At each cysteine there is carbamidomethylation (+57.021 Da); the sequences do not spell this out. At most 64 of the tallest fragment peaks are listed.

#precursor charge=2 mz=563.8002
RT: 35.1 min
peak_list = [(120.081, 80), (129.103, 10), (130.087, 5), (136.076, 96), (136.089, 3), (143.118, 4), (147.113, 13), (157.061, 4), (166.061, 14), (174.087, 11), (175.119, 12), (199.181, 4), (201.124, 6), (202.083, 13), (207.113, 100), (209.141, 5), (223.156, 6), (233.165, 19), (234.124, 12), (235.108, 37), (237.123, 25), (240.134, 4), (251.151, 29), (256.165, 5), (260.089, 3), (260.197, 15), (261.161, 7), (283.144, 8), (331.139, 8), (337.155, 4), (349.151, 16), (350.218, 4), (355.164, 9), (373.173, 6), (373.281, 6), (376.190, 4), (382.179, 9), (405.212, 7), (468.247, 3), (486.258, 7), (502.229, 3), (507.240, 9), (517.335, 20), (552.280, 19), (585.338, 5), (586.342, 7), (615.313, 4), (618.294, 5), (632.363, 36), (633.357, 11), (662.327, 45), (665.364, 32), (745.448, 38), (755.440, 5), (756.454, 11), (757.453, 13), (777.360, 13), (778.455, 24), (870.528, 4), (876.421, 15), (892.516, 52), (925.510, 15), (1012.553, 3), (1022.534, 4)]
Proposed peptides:
#1 NSFLLFTER, 0.99
Calculated mass: 1125.5819 Da; Intensity explained: 23%; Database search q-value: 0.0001; Observed mass: 1125.586 Da; Order taken from the database: T7-E8
What each peak is: 120.08 -> Imm-F | 665.36 -> y5 | 778.46 -> y6 | 552.28 -> y4 | 349.15 -> b3 | 925.51 -> y7 | 202.08 -> b2 | 175.12 -> y1 | 174.09 -> a2 | 331.14 -> b3-H2O | 405.21 -> y3 | 1012.55 -> y8

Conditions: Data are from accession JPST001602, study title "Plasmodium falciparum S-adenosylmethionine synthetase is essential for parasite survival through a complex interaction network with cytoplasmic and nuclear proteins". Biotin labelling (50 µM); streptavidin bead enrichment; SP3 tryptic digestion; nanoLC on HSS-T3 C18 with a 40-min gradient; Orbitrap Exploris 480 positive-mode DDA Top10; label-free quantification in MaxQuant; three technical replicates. The sample: organism: Plasmodium falciparum; strain: NF54; extract: streptavidin pull-down of biotinylated proteins; method: nanoLC-MS/MS Orbitrap Exploris 480 DDA positive mode. Cleavage enzyme: trypsin. The method of fragmentation was HCD.